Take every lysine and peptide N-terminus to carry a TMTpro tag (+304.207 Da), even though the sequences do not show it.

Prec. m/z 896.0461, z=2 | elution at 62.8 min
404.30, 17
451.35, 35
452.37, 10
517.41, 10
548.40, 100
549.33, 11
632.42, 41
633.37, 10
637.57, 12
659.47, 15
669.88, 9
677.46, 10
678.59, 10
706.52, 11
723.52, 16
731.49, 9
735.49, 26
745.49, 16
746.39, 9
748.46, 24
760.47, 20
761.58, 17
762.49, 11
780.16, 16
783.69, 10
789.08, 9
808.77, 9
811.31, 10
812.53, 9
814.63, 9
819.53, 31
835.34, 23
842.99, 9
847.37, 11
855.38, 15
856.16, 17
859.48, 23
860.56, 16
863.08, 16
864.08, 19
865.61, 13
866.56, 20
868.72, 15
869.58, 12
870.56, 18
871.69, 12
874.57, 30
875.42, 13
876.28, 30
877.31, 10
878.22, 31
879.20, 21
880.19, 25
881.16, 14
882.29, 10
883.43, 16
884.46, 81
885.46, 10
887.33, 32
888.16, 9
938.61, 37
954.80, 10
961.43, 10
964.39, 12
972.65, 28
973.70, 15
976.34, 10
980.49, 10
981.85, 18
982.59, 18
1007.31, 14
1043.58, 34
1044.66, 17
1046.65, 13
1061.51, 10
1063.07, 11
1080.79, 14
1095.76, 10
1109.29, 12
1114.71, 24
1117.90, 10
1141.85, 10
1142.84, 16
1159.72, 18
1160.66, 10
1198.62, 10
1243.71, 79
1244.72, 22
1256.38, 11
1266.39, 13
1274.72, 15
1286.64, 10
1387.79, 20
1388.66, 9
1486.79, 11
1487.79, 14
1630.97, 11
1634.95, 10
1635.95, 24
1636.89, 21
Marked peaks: 548.40 y2, 1243.71 b9, 632.42 b3, 451.35 y1, 1043.58 b7, 887.33 precursor-H2O++, 819.53 y5, 972.65 b6, 748.46 y4, 1114.71 b8, 859.48 b5, 1244.72 b9 isotope, 1387.79 y10, 1159.72 y8, 1044.66 b7 isotope, 404.30 b1, 860.56 b5 isotope, 745.49 b4, 659.47 y3-H2O, 1274.72 y9, 973.70 b6 isotope, 1046.65 y7, 549.33 y2 isotope, 517.41 b2, 677.46 y3, 1160.66 y8 isotope, 633.37 b3 isotope, 452.37 y1 isotope, 1388.66 y10 isotope, 746.39 b4 isotope, 731.49 y4-NH3
What it could be:
1) VLDINLAAEPK - confident
PTMs: only the fixed ones
Formula: C69[13C]14H141N15[15N]4O23
Monoisotopic mass: 1790.0799 Da
Bonds covered: 10 of 10
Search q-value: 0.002
Source protein: Heterogeneous nuclear ribonucleoproteins C1/C2 (HNRNPC, P07910)
Residues: 79-89
Neutral mass: 1790.078 Da
Specificity: one end was not made by the enzyme

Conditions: This one is from Homo sapiens. Experimental condition: strain: HEK293T; material: cultured cells; extract: AHA-labelled newly synthesized proteins, streptavidin enrichment. Protease: trypsin. Instrument = Orbitrap Fusion Lumos; fragmentation = CID. Fragment m/z values are accurate only to about 0.5.